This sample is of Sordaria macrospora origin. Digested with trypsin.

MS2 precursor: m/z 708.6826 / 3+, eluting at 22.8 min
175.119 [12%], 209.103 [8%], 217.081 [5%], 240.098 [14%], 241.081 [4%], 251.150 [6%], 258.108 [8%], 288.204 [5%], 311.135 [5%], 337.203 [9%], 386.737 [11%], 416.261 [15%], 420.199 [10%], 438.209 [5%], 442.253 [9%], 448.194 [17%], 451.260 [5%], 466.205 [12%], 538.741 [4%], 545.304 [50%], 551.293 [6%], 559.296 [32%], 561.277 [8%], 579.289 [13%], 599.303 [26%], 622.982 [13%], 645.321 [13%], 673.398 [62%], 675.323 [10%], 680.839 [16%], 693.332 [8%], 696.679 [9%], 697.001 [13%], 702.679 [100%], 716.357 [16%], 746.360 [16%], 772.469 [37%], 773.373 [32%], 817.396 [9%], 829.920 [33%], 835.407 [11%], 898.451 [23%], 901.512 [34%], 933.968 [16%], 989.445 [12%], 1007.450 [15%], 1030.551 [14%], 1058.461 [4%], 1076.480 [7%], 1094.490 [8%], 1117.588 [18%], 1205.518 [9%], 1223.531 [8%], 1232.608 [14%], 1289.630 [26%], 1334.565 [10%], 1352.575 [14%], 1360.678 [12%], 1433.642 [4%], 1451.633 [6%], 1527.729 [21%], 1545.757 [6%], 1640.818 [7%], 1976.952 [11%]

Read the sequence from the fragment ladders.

In neutral form, the 3+ precursor at m/z 708.6826 has a mass of 2123.026 Da.

Stepping through the y ions from the C-terminus, beginning from water plus a proton (19.018):
y1 175.119: +156.101 = R
y2 288.204: +113.085 = L/I
y3 416.261: +128.057 = Q
y4 545.304: +129.043 = E
y5 673.398: +128.094 = K
y6 772.469: +99.071 = V
y7 901.512: +129.043 = E
y8 1030.551: +129.039 = E
y9 1117.588: +87.037 = S
y10 1232.608: +115.020 = D
y11 1289.630: +57.022 = G
y12 1360.678: +71.048 = A
y14 1545.757: +185.079 = a gap that fits A + N, or G + Q (order open)
How far from the last y ion to MH+? 578.28 = a gap that this step does not resolve

Stepping through the b ions from the N-terminus, beginning from a proton (1.007):
b2 258.108: +257.101 = a gap that fits A + W, or C(+57.02) + P, or E + Q (order open)
b4 466.205: +208.097 = a gap that fits A + H (order open)
b5 579.289: +113.084 = L/I
b6 693.332: +114.043 = N
b8 835.407: +142.075 = a mass that would fit A + A
b10 1007.450: +172.043 = a gap that fits D + G (order open)
b11 1094.490: +87.040 = S
b12 1223.531: +129.041 = E
b13 1352.575: +129.044 = E
b14 1451.633: +99.058 = V

Across the two ladders, b 693.332 to the complement of y 1360.678: 71.03 = A

Putting the steps together: <257.101><208.097>LNAAGDSEEVKEQLR. This is not a full sequence. Mass does not tell L from I, so L stands for either.

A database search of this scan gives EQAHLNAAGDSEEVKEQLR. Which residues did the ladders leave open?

The gap of 257.101 is EQ, calculated 257.101.
The gap of 208.097 is AH, calculated 208.096.
The peptide's calculated mass is 2123.024 Da.

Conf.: confident
Interpreted peaks: y1 (175.119); int AH (209.103); int SE (217.081); b2-H2O (240.098); b2-NH3 (241.081); int HL (251.150); b2 (258.108); y2 (288.204); b3-H2O (311.135); y5++ (337.203); y6++ (386.737); y3 (416.261); b9-NH3++ (438.209); y7-H2O++ (442.253); b4-H2O (448.194); y7++ (451.260); b4 (466.205); b11-H2O++ (538.741); y4 (545.304); a5 (551.293); y9++ (559.296); b5-H2O (561.277); b5 (579.289); y16+++ (599.303); y17+++ (622.982); y11++ (645.321); y5 (673.398); b6-H2O (675.323); y12++ (680.839); b6 (693.332); p-H2O+++ (702.679); y13++ (716.357); b7-H2O (746.360); y6 (772.469); y14++ (773.373); b8-H2O (817.396); y15++ (829.920); b8 (835.407); y16++ (898.451); y7 (901.512); y17++ (933.968); b10-H2O (989.445); b10 (1007.450); y8 (1030.551); b11-H2O (1076.480); b11 (1094.490); y9 (1117.588); b12-H2O (1205.518); b12 (1223.531); y10 (1232.608); y11 (1289.630); b13-H2O (1334.565); b13 (1352.575); y12 (1360.678); b14-H2O (1433.642); b14 (1451.633); y14-H2O (1527.729); y14 (1545.757); y15-H2O (1640.818)